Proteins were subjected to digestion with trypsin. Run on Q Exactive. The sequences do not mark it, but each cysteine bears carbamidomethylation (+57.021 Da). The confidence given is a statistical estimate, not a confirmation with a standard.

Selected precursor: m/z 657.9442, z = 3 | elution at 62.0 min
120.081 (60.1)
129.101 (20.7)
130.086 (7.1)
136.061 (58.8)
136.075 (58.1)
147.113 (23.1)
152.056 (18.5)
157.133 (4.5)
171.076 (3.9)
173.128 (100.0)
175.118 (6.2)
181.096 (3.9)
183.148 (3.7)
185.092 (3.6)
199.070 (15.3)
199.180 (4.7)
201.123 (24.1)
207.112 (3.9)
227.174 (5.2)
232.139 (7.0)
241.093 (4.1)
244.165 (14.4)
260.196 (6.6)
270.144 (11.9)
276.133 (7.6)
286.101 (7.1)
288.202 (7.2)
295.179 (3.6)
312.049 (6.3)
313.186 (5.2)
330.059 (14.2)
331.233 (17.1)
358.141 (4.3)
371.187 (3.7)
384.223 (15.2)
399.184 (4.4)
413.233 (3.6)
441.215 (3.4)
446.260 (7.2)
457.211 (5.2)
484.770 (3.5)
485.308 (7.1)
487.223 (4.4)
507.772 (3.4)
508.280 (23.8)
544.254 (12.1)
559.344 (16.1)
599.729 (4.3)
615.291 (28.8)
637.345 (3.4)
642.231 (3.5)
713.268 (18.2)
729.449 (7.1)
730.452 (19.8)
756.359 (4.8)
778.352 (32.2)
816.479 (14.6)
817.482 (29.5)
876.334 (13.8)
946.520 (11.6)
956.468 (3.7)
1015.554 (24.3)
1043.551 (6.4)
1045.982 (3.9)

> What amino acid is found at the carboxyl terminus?
Lysine, K.

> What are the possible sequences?
#1 AGFQTEDFSLYACAS(ph)PK (confidence 0.99)

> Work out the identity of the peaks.
147.113	y1
244.165	y2
642.231	y5
713.268	y6
876.334	y7
276.133	b3
129.101	y1-H2O
130.086	y1-NH3
313.186	y3-H3PO4
384.223	y4-H3PO4
544.254	y5-H3PO4
615.291	y6-H3PO4
778.352	y7-H3PO4
120.081	imm. F
136.075	imm. Y